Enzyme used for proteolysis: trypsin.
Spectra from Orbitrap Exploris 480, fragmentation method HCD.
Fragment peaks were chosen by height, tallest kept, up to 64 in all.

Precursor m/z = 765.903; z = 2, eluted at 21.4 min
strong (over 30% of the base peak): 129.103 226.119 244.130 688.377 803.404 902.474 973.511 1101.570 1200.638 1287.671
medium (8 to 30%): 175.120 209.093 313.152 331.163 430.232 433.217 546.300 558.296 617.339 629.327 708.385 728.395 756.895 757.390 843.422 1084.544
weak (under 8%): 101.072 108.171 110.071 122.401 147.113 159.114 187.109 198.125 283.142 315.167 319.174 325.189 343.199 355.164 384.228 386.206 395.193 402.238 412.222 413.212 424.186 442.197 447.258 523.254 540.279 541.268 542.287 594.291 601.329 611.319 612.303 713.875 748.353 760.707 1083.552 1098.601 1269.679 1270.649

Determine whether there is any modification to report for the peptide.
No, none.

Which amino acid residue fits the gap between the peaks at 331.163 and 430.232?
For a gap of 99.069, the match is valine (V), with residue mass 99.068.

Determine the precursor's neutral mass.
Neutral mass = 2 × (m/z − 1.00728) = 1529.791 Da.

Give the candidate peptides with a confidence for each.
DKSVQAVDAALNGSR
Certainty: firm

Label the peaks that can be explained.
101.072 [imm(Q)], 159.114 [int. SV-CO], 175.120 [y1+], 187.109 [int. SV], 226.119 [b2-H2O+], 244.130 [b2+], 313.152 [b3-H2O+], 315.167 [int. SVQ], 319.174 [y3+], 331.163 [b3+], 386.206 [int. SVQA], 402.238 [a4+], 412.222 [b4-H2O+], 413.212 [b8-H2O++], 430.232 [b4+], 433.217 [y4+], 540.279 [b5-H2O+], 541.268 [b5-NH3+], 542.287 [y11-H2O++], 546.300 [y5+], 558.296 [b5+], 601.329 [a6+], 611.319 [b6-H2O+], 612.303 [b6-NH3+], 617.339 [y6+], 629.327 [b6+], 688.377 [y7+], 708.385 [y14++], 728.395 [b7+], 756.895 [prec-H2O++], 757.390 [prec-NH3++], 803.404 [y8+], 843.422 [b8+], 902.474 [y9+], 973.511 [y10+], 1083.552 [y11-H2O+], 1084.544 [y11-NH3+], 1101.570 [y11+], 1200.638 [y12+], 1270.649 [y13-NH3+], 1287.671 [y13+]

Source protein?
Lon protease (lon, A0A4P6HPL7, Solidesulfovibrio carbinolicus), residues 62 to 76.